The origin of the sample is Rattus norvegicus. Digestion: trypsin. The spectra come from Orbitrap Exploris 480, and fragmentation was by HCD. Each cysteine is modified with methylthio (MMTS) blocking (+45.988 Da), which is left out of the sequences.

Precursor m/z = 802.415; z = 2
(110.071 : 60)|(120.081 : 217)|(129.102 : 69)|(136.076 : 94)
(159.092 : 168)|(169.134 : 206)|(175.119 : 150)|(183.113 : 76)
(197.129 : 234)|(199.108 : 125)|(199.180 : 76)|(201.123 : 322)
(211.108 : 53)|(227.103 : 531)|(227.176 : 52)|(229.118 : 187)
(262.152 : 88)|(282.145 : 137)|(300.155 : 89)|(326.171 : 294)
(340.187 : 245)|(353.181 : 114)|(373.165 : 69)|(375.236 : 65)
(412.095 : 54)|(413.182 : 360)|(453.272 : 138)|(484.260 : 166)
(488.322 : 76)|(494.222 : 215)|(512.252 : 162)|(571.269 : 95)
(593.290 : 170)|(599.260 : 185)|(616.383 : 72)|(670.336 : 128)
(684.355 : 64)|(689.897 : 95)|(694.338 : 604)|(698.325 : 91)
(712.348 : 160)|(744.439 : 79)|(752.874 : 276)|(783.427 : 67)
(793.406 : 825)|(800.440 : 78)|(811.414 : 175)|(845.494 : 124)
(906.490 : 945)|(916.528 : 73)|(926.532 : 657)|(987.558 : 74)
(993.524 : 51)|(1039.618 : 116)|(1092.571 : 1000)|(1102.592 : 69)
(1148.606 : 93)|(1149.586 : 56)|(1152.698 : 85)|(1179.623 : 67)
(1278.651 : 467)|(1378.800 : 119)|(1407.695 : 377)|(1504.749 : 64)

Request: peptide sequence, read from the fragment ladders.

The neutral mass calculated from the precursor m/z 802.415 and charge 2+ is 1602.815 Da.

y series, C-terminal residue first, counted from water plus a proton (19.018):
y1 175.119: +156.101 = R
y? 494.222: +319.103 = unidentified residues
y? 593.290: +99.068 = V
y? 694.338: +101.048 = T
y? 793.406: +99.068 = V
y? 906.490: +113.084 = L/I
y? 1092.571: +186.081 = W
y? 1278.651: +186.080 = W
y? 1407.695: +129.044 = E
y? 1504.749: +97.054 = P
What remains between the final y ion and the whole peptide (MH+)? 99.07 = V

The b ions, taken from the N-terminus, build up from a proton (1.007):
b2 197.129: +196.122 = tentatively P + V, order unknown
b3 326.171: +129.042 = E
b4 512.252: +186.081 = W
b5 698.325: +186.073 = W
b6 811.414: +113.089 = L/I

These singly charged ions give only part of the sequence: VPEWWLVTV<gap 319.103>R. L = Leu or Ile.

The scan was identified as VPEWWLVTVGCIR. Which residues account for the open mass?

319.103 = GC(+45.99)I (calculated 319.102)
The whole peptide comes to 1602.805 Da, against 1602.815 measured.

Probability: 0.99
Explained peaks: 175.119 [y1], 494.222 [y4], 593.290 [y5], 694.338 [y6], 793.406 [y7], 906.490 [y8], 1092.571 [y9], 1278.651 [y10], 1407.695 [y11], 1504.749 [y12], 752.874 [y12²⁺], 197.129 [b2], 326.171 [b3], 512.252 [b4], 698.325 [b5], 811.414 [b6], 993.524 [b8-H2O], 169.134 [a2], 670.336 [a5], 183.113 [VT-H2O internal], 199.108 [PE-CO internal], 201.123 [VT internal], 227.103 [PE internal], 373.165 [WW internal], 413.182 [PEW internal], 599.260 [PEWW internal], 712.348 [PEWWL internal], 159.092 [Imm-W]